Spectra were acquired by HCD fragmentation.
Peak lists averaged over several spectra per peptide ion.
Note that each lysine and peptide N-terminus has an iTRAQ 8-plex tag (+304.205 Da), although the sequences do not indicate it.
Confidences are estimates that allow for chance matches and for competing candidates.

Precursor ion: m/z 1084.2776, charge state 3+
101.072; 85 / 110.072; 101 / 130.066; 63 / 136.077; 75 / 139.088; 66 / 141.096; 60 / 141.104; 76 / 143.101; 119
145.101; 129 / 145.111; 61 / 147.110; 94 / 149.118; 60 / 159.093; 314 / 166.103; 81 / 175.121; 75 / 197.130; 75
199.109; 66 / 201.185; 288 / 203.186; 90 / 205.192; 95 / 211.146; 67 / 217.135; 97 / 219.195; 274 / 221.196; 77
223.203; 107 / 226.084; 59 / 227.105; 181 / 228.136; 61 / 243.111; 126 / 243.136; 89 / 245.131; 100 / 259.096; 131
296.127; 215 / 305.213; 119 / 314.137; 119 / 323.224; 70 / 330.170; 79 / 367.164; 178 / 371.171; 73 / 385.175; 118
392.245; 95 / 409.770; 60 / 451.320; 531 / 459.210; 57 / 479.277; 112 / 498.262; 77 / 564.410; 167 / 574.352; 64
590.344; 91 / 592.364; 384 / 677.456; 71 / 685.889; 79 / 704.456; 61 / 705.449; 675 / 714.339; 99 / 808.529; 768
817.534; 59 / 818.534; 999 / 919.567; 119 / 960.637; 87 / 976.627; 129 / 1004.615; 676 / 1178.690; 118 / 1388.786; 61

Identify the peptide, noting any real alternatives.
SSLIIWPESAITDLEINQQPFLK
Confidence: 99%

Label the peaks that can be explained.
451.320 is y1, 564.410 is y2, 808.529 is y4, 1178.690 is y7, 392.245 is b1, 479.277 is b2, 592.364 is b3, 705.449 is b4, 818.534 is b5, 1004.615 is b6, 1388.786 is b10, 919.567 is y5-NH3, 574.352 is b3-H2O, 677.456 is a4, 976.627 is a6, 199.109 is internal-PE-CO, 217.135 is internal-PF-CO, 227.105 is internal-PE, 228.136 is internal-IN, 243.111 is internal-NQ, 243.136 is internal-LE, 245.131 is internal-PF, 296.127 is internal-PES-H2O, 314.137 is internal-PES, 330.170 is internal-ITD, 371.171 is internal-NQQ, 385.175 is internal-PESA, 459.210 is internal-TDLE, 498.262 is internal-PESAI, 101.072 is imm. Q, 159.093 is imm. W, 305.213 is tag ion